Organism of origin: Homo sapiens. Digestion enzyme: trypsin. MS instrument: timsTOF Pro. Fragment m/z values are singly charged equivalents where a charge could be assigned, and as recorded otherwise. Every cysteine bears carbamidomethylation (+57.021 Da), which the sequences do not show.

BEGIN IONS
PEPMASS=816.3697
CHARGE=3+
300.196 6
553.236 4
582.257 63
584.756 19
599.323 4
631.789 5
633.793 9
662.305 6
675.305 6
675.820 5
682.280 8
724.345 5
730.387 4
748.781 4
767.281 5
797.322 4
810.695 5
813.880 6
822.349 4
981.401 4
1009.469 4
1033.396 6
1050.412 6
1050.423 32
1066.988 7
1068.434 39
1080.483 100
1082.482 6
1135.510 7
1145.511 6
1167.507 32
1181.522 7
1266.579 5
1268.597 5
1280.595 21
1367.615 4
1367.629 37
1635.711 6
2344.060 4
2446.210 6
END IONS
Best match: HTAAGDEGGGQSLVSPGSCLEDFR
How sure: highly likely
Mods: only the fixed ones; Molecular formula: C100H155N31O39S; Calculated mass: 2446.0819 Da; Backbone bonds with an ion: 7 of 23; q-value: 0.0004; Source protein: Collagen alpha-2(IV) chain (COL4A2, P08572); Species: Homo sapiens; Order not shown by the fragments: H1-D6, G8-Q11, P16-R24
Fragment matches:
553.236 b6
582.257 b13-H2O++
631.789 b14-H2O++
633.793 y11++
675.305 b15-H2O++
682.280 b7
810.695 precursor-NH3+++
822.349 y6-NH3
981.401 b11
1050.423 b12-H2O
1068.434 b12
1080.483 y9
1167.507 y10
1181.522 b13
1266.579 y11
1280.595 b14
1367.615 b15